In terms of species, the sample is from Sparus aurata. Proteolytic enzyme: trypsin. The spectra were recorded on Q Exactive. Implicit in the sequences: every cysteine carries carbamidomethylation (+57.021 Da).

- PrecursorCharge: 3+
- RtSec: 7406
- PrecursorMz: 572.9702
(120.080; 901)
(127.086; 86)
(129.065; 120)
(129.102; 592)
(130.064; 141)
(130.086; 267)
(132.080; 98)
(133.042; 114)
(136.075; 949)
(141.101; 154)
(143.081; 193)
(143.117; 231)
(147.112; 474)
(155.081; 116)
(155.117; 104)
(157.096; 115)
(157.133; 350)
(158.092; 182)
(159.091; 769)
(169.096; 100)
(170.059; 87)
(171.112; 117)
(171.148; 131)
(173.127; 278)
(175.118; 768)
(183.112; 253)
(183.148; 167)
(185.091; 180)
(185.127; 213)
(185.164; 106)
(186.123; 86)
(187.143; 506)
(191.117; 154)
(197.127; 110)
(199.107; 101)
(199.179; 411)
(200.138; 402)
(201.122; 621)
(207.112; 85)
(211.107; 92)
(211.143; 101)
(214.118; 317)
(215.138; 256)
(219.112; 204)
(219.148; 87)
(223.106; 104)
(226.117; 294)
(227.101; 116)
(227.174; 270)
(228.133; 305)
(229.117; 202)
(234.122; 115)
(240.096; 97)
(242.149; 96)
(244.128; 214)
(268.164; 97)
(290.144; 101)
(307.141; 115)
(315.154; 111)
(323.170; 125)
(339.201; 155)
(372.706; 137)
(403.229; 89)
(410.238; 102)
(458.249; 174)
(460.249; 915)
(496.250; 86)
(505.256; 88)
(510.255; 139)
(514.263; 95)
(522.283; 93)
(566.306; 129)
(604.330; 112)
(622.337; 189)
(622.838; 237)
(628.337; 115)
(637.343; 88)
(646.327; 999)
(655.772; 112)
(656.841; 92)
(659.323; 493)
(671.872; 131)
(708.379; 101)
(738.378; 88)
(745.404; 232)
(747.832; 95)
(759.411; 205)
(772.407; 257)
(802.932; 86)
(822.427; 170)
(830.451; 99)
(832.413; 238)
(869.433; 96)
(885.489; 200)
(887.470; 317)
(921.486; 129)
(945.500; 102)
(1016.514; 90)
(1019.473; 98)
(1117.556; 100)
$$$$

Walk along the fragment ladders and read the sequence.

The neutral mass is 1715.889 Da for the 3+ precursor at m/z 572.9702.

For the y series, read from the C-terminus and start from water plus a proton (19.018):
y1 175.118: +156.100 = R
y2 290.144: +115.026 = D
y3 403.229: +113.085 = L/I
y4 460.249: +57.020 = G
y5 646.327: +186.078 = W
y6 759.411: +113.084 = L/I
y7 830.451: +71.040 = A
y8 887.470: +57.019 = G
y9 1016.514: +129.044 = E
y10 1117.556: +101.042 = T
Spacing between the final y ion and MH+: 599.34 = an unresolved gap

b series read N-terminus first; origin at a proton (1.007):
b2 143.081: +142.074 = a mass that would fit A + A
b3 244.128: +101.047 = T

Between the cleavages of b 244.128 and y 1117.556, by the precursor mass: 356.22 = an unresolved gap

Sequence with mass gaps: [gap 142.074]T[gap 356.22]TEGALWGLDR. L = Leu or Ile.

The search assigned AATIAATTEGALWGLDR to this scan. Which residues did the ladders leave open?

- AA: calculated 142.074, observed 142.074
- IAAT: calculated 356.206, observed 356.22
The peptide's calculated mass is 1715.884 Da.

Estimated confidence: confident
Fragment annotation: 143.081 [b2], 158.092 [y1-NH3], 159.091 [immonium W], 175.118 [y1], 226.117 [b3-H2O], 242.149 [int(GAL)], 244.128 [b3], 290.144 [y2], 315.154 [y5-NH3(2+)], 339.201 [b4-H2O], 403.229 [y3], 410.238 [b5-H2O], 460.249 [y4], 646.327 [y5], 759.411 [y6], 830.451 [y7], 869.433 [b10-H2O], 887.470 [y8], 1016.514 [y9], 1117.556 [y10]